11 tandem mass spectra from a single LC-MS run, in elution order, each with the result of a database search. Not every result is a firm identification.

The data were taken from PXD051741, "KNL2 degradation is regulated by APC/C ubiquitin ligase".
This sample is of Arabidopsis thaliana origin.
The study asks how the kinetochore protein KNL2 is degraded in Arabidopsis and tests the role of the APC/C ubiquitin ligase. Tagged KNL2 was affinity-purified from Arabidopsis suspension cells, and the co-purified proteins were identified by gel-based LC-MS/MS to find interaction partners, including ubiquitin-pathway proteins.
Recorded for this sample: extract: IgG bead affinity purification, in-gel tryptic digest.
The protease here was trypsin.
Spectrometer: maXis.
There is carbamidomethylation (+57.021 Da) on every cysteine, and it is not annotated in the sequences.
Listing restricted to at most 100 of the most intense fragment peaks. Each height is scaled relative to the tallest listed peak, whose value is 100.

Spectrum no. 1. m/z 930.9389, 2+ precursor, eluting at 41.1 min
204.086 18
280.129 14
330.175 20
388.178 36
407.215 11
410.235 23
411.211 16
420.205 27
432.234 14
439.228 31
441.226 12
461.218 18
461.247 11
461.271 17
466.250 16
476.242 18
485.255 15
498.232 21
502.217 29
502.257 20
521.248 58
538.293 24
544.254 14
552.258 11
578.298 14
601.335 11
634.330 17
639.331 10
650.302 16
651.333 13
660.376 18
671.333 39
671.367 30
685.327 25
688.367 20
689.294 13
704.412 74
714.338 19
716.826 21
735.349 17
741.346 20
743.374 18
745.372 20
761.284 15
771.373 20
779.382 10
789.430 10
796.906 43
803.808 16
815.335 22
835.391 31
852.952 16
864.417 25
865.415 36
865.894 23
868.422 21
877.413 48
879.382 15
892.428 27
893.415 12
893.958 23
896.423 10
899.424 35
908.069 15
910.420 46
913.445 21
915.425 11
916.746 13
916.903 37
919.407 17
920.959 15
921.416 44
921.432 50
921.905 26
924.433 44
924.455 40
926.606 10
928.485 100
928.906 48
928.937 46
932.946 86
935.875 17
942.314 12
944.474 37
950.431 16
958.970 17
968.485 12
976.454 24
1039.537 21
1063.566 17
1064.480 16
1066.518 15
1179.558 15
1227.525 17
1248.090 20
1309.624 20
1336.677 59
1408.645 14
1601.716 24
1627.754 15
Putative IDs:
1) MKEGQN(deam)DIFYITGESK - 0.65
Ions assigned: 420.205 [y4]; 521.248 [y5]; 634.330 [y6]; 689.294 [b6]; 741.346 [b13-NH3^2+]; 779.382 [y7-H2O]; 865.415 [y15^2+]; 944.474 [y8]; 1039.537 [y9-H2O]; 1064.480 [b9]; 1227.525 [b10]; 1601.716 [y14]; 1627.754 [b14]

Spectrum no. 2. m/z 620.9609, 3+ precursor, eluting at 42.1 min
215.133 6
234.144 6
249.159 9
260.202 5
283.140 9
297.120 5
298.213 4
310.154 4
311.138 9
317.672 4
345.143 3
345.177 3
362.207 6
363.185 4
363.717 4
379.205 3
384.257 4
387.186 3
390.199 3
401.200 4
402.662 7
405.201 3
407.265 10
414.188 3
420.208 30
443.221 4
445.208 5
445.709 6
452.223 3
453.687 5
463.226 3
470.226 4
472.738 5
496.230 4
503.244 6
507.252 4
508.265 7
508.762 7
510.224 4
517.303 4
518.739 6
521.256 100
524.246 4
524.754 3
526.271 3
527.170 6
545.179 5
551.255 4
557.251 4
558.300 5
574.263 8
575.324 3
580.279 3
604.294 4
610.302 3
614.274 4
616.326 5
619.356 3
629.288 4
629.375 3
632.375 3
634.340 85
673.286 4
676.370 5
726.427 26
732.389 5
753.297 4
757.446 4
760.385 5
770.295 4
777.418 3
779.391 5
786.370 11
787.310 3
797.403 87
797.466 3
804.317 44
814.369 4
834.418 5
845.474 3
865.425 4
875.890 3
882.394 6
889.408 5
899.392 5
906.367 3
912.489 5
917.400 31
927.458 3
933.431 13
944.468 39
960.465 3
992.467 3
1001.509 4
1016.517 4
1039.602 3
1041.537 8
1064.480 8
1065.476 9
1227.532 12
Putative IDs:
1) MKEGQN(deam)DIFYITGESK - 0.95
Ions assigned: 234.144 [y2]; 311.138 [int FY]; 317.672 [y6^2+]; 345.177 [y3-H2O]; 363.185 [y3]; 390.199 [y7-H2O^2+]; 401.200 [int ITGE]; 402.662 [b7^2+]; 420.208 [y4]; 443.221 [int KEGQ]; 472.738 [y8^2+]; 503.244 [y5-H2O]; 521.256 [y5]; 574.263 [b5]; 614.274 [b10^2+]; 616.326 [y6-H2O]; 634.340 [y6]; 779.391 [y7-H2O]; 797.403 [y7]; 804.317 [b7]; 814.369 [b14^2+]; 865.425 [y15^2+]; 889.408 [a8]; 899.392 [b8-H2O]; 917.400 [b8]; 944.468 [y8]; 1064.480 [b9]; 1065.476 [b9 isotope]; 1227.532 [b10]

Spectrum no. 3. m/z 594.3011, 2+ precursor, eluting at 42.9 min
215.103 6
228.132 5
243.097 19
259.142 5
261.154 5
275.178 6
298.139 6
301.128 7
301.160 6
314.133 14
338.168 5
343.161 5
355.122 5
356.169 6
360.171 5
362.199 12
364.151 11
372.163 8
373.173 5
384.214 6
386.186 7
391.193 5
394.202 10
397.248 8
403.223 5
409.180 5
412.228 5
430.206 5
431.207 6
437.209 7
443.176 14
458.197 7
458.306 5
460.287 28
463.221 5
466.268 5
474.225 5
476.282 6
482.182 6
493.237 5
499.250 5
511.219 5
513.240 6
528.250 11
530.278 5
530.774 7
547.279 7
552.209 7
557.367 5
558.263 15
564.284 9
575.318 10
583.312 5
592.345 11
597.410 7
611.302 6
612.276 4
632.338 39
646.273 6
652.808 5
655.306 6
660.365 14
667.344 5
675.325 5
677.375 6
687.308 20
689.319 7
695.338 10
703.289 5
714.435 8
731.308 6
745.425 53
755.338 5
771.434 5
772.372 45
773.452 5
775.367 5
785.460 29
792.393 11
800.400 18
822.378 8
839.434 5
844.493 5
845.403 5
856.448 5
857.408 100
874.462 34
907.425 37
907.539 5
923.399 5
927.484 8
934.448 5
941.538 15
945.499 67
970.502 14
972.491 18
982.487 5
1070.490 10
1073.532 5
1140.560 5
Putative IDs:
1) (+26)-SEAELGDALTR - 0.80
Ions assigned: 215.103 [a2]; 243.097 [b2]; 259.142 [y2-NH3]; 314.133 [b3]; 443.176 [b4]; 460.287 [y4]; 575.318 [y5]; 632.338 [y6]; 745.425 [y7]; 856.448 [y8-H2O]; 874.462 [y8]; 927.484 [y9-H2O]; 945.499 [y9]

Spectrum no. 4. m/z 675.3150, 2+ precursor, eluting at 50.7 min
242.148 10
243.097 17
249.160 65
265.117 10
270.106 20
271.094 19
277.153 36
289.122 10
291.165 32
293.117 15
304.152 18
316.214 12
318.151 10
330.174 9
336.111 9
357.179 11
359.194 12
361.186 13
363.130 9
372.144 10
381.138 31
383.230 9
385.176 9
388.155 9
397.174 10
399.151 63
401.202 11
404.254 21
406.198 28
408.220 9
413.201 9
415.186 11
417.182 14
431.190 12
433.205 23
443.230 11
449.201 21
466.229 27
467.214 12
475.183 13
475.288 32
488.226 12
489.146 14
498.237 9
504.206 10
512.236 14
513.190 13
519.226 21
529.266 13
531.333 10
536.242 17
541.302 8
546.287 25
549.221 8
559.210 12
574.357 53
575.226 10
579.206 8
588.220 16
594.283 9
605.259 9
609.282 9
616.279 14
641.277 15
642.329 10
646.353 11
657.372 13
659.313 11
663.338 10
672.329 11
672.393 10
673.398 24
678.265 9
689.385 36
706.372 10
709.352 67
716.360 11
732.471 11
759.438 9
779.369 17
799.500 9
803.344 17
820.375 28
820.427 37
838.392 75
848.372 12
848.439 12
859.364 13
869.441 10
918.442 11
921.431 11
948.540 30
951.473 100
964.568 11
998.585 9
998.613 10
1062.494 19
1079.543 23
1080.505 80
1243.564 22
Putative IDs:
1) (+26)-EDQLEYLEER - 0.90
Ions assigned: 243.097 [a2]; 271.094 [b2]; 357.179 [int DQL]; 381.138 [b3-H2O]; 399.151 [b3]; 406.198 [int LEY]; 415.186 [y3-H2O]; 433.205 [y3]; 512.236 [b4]; 529.266 [y4-NH3]; 546.287 [y4]; 641.277 [b5]; 709.352 [y5]; 820.375 [y6-H2O]; 838.392 [y6]; 951.473 [y7]; 1079.543 [y8]

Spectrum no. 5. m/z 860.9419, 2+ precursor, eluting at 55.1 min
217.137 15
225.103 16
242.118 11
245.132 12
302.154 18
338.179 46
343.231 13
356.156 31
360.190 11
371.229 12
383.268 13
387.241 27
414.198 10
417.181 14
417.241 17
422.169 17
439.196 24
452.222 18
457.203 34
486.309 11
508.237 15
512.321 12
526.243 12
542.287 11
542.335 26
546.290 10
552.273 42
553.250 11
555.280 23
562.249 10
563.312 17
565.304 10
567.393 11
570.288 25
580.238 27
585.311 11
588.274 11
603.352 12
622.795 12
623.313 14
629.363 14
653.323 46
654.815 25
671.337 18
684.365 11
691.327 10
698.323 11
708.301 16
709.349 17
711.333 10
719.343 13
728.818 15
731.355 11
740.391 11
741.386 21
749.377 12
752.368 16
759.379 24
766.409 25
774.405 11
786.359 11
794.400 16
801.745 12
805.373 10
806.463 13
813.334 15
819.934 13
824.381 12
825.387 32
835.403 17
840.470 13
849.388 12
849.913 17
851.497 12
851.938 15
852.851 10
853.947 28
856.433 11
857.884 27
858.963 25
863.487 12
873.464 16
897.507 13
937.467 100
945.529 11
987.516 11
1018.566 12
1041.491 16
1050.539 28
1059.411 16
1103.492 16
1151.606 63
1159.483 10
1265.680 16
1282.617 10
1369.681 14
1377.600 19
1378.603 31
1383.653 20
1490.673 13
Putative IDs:
1) (+26)-TNNTLTIIDSGIGM(ox)TK - 0.90
Ions assigned: 242.118 [b2]; 356.156 [b3]; 439.196 [b4-H2O]; 452.222 [y4]; 457.203 [b4]; 552.273 [b5-H2O]; 565.304 [y5]; 570.288 [b5]; 653.323 [b6-H2O]; 671.337 [b6]; 709.349 [y7]; 740.391 [y14^2+]; 766.409 [b7-H2O]; 824.381 [y8]; 851.938 [p-H2O^2+]; 873.464 [y9-CH4SO]; 897.507 [b8]; 937.467 [y9]; 1050.539 [y10]; 1151.606 [y11]

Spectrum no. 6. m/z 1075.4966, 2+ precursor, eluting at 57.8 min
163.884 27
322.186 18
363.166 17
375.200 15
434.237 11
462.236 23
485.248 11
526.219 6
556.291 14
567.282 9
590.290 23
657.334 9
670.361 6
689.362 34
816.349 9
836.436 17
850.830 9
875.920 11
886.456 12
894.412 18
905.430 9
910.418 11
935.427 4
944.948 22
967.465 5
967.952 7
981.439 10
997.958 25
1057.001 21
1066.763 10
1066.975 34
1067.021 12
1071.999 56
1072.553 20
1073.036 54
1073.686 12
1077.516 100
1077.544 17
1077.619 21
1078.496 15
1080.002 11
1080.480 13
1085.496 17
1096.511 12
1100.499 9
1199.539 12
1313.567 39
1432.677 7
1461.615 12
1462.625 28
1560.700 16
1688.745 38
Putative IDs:
1) SQFVQVFN(deam)NSPDETAYFR - 0.60
Ions assigned: 322.186 [y2]; 363.166 [b3]; 375.200 [int QFV]; 434.237 [a4]; 462.236 [b4]; 485.248 [y3]; 556.291 [y4]; 590.290 [b5]; 657.334 [y5]; 689.362 [b6]; 836.436 [b7]; 894.412 [y15^2+]; 967.952 [y16^2+]; 981.439 [y8-NH3]; 1066.975 [p-NH3^2+]; 1085.496 [y9]; 1199.539 [y10]; 1461.615 [y12]; 1560.700 [y13]; 1688.745 [y14]

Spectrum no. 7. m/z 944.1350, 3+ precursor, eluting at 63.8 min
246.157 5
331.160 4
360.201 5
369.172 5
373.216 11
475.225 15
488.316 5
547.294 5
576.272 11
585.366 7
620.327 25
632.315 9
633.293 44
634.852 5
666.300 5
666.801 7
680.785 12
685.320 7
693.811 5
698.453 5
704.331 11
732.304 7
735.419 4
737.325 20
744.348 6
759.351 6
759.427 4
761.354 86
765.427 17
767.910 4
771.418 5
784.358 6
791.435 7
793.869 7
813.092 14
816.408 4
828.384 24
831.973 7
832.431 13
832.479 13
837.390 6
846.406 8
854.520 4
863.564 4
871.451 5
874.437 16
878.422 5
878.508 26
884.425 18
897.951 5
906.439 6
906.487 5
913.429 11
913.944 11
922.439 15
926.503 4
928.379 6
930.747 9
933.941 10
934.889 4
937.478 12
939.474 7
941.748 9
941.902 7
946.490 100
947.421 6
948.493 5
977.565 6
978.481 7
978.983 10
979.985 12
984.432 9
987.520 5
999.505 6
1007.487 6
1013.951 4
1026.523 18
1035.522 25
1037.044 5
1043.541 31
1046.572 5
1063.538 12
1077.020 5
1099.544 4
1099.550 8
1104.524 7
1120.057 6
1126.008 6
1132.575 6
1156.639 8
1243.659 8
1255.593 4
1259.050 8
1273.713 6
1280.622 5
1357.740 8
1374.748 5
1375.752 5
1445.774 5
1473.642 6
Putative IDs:
1) LSHDTDSEVAM(ox)SAIISLGLIGAGTN(deam)NAR - 0.80
2) LSHDTDSEVAM(ox)SAIISLGLIGAGTNN(deam)AR - 0.15
Too few site-determining ions to place the modification firmly.
Ions assigned under the best match: 246.157 [y2]; 360.201 [y3]; 475.225 [y4]; 576.272 [y5]; 633.293 [y6]; 680.785 [b13^2+]; 704.331 [y7]; 737.325 [b14^2+]; 761.354 [y8]; 793.869 [b15^2+]; 828.384 [b16-H2O^2+]; 837.390 [b16^2+]; 874.437 [y9]; 906.439 [y27^3+]; 913.429 [b18-H2O^2+]; 922.439 [b18^2+]; 978.983 [b19^2+]; 984.432 [b9]; 987.520 [y10]; 1026.523 [y11-H2O]; 1035.522 [b20^2+]; 1099.550 [b22^2+]; 1357.740 [y14]; 1473.642 [b14]

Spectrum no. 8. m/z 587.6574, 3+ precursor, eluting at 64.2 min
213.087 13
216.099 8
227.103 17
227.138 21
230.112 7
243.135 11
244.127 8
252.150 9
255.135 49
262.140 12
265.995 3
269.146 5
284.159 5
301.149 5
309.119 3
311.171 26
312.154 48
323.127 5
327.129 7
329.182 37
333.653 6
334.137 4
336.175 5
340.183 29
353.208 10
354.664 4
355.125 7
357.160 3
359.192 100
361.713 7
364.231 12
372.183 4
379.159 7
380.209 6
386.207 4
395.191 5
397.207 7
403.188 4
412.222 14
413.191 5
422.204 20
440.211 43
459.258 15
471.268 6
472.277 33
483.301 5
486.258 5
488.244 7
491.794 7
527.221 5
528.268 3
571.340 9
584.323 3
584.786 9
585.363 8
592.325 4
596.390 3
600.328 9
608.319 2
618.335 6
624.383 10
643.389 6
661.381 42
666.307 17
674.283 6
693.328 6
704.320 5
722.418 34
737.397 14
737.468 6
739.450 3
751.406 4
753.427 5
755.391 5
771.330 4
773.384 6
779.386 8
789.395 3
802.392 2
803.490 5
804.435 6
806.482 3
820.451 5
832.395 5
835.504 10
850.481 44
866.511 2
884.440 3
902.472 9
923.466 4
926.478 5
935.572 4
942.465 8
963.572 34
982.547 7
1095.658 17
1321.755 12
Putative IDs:
1) (+26)-LDGQPELFIHIIPDK - 0.90
Ions assigned: 213.087 [int PD]; 227.103 [int PE]; 227.138 [a2]; 243.135 [int EL]; 244.127 [y2-H2O]; 255.135 [b2]; 262.140 [y2]; 284.159 [a3]; 312.154 [b3]; 359.192 [y3]; 361.713 [y6^2+]; 412.222 [a4]; 422.204 [b4-H2O]; 440.211 [b4]; 472.277 [y4]; 491.794 [y8^2+]; 585.363 [y5]; 661.381 [y11^2+]; 666.307 [b6]; 722.418 [y6]; 737.397 [int PELFIH]; 779.386 [b7]; 835.504 [y7]; 1095.658 [y9]; 1321.755 [y11]

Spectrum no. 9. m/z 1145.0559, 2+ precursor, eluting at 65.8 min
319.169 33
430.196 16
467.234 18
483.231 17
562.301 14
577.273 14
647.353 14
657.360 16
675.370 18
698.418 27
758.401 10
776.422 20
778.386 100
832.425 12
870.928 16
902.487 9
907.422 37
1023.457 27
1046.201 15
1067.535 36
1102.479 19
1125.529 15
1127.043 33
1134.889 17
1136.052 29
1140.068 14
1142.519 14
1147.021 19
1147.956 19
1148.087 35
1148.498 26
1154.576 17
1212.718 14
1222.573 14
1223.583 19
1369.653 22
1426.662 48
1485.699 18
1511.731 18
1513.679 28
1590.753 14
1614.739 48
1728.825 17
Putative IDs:
1) FETALLTSGFSLDEPNTFGSR - 0.90
Ions assigned: 319.169 [y3]; 657.360 [b6-H2O]; 675.370 [b6]; 758.401 [b7-H2O]; 776.422 [b7]; 778.386 [y7]; 907.422 [y8]; 1067.535 [b10]; 1136.052 [p-H2O^2+]; 1154.576 [b11]; 1222.573 [y11]; 1223.583 [y11 isotope]; 1369.653 [y12]; 1426.662 [y13]; 1511.731 [b14]; 1513.679 [y14]; 1590.753 [b15-H2O]; 1614.739 [y15]

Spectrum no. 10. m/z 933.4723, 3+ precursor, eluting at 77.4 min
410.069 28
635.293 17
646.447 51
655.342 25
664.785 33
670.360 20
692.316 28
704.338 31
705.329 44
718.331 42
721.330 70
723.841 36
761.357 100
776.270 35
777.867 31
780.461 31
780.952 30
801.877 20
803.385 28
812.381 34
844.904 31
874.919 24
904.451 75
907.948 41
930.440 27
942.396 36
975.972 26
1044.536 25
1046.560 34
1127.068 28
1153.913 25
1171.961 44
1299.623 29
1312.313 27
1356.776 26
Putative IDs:
1) LSHDTDSEVAMAAIISLGLIGAGTN(deam)NAR - 0.35
2) LSHDTDSEVAMAAIISLGLIGAGTNN(deam)AR - 0.35
Too few site-determining ions to place the modification firmly.
Ions assigned under the best match: 664.785 [b13^2+]; 670.360 [y14-H2O^2+]; 704.338 [y7]; 721.330 [b14^2+]; 761.357 [y8]; 777.867 [b15^2+]; 812.381 [b16-H2O^2+]; 1044.536 [y11]; 1299.623 [y26^2+]

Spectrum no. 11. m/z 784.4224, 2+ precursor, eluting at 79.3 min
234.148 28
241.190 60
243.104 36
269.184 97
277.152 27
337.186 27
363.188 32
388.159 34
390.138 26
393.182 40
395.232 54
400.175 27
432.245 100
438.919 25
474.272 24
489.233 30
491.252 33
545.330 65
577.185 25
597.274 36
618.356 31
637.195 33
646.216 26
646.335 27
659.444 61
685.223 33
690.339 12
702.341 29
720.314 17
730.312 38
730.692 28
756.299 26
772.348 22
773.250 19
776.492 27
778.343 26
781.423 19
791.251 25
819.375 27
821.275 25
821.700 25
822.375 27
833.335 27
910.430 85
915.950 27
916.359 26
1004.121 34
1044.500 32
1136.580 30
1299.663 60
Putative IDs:
1) (ac)-LLYLLNQGESFTK - 0.40
Ions assigned: 241.190 [a2]; 269.184 [b2]; 395.232 [y3]; 432.245 [b3]; 545.330 [b4]; 910.430 [y8]; 1136.580 [y10]; 1299.663 [y11]